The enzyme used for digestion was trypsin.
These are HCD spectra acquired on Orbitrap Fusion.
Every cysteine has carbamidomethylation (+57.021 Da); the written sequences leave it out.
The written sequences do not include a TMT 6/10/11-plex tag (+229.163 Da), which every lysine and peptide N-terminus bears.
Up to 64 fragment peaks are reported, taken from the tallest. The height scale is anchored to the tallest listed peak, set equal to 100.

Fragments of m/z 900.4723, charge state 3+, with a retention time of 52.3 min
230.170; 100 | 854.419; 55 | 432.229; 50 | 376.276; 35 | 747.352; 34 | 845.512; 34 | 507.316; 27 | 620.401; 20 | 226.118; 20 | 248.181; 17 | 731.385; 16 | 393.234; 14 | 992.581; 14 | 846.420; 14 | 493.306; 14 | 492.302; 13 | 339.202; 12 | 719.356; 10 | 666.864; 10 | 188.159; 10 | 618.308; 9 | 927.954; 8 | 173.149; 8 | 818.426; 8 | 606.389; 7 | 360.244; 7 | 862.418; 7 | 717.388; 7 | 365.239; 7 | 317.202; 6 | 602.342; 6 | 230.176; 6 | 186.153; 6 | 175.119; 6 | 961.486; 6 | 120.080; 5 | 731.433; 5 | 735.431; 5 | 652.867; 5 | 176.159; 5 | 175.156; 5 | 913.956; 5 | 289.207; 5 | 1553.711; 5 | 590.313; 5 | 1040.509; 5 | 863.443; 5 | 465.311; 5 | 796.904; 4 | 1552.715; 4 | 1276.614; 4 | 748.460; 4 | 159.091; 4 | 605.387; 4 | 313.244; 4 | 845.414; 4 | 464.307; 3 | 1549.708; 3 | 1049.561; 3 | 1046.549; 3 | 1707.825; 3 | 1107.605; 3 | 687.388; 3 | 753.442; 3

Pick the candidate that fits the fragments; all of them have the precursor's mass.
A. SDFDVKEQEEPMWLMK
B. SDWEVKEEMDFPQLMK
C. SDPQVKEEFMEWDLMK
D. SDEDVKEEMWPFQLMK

Chosen: B (SDWEVKEEMDFPQLMK).

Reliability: very strong, 99%
Marked peaks: 120.080 -> F immonium | 159.091 -> W immonium | 226.118 -> internal PQ | 230.170 -> whole tag | 289.207 -> a1 | 317.202 -> b1 | 339.202 -> internal PQL | 376.276 -> y1 | 432.229 -> b2 | 507.316 -> y2 | 590.313 -> a3 | 602.342 -> b6++ | 618.308 -> b3 | 620.401 -> y3 | 666.864 -> b7++ | 719.356 -> a4 | 731.385 -> b8++ | 731.433 -> y4-NH3 | 747.352 -> b4 | 748.460 -> y4 | 796.904 -> b9++ | 818.426 -> a5 | 845.414 -> b10-H2O++ | 845.512 -> y5 | 846.420 -> b5 | 854.419 -> b10++ | 927.954 -> b11++ | 992.581 -> y6 | 1040.509 -> b13++ | 1107.605 -> y7 | 1707.825 -> b10